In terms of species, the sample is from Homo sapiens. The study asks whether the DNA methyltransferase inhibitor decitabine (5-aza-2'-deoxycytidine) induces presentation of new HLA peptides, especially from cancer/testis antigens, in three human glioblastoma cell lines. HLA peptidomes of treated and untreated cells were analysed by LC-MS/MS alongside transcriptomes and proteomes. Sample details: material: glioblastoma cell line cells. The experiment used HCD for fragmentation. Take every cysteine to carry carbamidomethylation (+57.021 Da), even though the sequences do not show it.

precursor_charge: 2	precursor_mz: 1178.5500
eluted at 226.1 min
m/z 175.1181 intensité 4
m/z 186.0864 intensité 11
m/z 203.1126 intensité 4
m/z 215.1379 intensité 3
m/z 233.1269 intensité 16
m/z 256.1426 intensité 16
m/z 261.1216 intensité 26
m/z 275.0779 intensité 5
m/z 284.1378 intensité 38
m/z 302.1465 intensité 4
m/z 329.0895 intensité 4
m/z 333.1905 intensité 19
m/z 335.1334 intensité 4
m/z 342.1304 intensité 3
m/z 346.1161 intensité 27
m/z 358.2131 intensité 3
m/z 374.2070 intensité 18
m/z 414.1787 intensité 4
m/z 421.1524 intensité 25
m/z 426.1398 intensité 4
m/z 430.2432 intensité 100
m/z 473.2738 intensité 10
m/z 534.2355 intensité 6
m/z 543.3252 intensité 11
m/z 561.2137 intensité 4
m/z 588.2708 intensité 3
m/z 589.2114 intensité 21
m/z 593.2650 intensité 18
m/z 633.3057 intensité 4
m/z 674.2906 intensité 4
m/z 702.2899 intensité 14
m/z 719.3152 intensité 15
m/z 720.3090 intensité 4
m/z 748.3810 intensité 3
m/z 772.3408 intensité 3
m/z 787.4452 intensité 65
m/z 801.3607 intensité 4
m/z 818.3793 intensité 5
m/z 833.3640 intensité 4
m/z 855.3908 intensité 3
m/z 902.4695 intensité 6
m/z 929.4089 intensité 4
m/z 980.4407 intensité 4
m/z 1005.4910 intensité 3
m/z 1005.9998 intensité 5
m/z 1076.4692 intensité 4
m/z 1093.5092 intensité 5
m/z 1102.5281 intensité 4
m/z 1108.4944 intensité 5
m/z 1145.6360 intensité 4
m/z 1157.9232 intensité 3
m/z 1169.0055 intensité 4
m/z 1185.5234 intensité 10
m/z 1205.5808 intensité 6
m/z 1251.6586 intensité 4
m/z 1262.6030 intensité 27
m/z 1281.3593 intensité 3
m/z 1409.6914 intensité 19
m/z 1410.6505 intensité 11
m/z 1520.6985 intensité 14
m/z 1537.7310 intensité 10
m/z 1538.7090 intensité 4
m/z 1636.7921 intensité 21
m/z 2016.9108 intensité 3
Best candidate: ANCPYIVQFGSTDDPFLPWK selected as M+1
Match confidence: highly likely, 90%
PTMs: only the fixed ones | Molecular formula: C110H155N25O31S | Protein's organism: Homo sapiens | Stretches of unproven order: A1-N2, P4-I6, Q8-F9, S11-D13, P15-F16, W19-K20
Assignments: 333.1905 [y2] | 430.2432 [y3] | 543.3252 [y4] | 787.4452 [y6] | 902.4695 [y7] | 1205.5808 [y10] | 1262.6030 [y11] | 1537.7310 [y13] | 1636.7921 [y14] | 1005.4910 [y17²⁺] | 186.0864 [b2] | 346.1161 [b3] | 719.3152 [b6] | 818.3793 [b7] | 1093.5092 [b9] | 1520.6985 [y13-NH3] | 329.0895 [b3-NH3] | 426.1398 [b4-NH3] | 589.2114 [b5-NH3] | 702.2899 [b6-NH3] | 801.3607 [b7-NH3] | 929.4089 [b8-NH3] | 233.1269 [int. PY-CO] | 256.1426 [int. PW-CO] | 261.1216 [int. PY] | 275.0779 [int. NC] | 284.1378 [int. PW] | 358.2131 [int. PFL] | 374.2070 [int. PYI] | 421.1524 [int. CPY] | 473.2738 [int. PYIV] | 534.2355 [int. CPYI] | 1005.9998 [y17²⁺ 13C]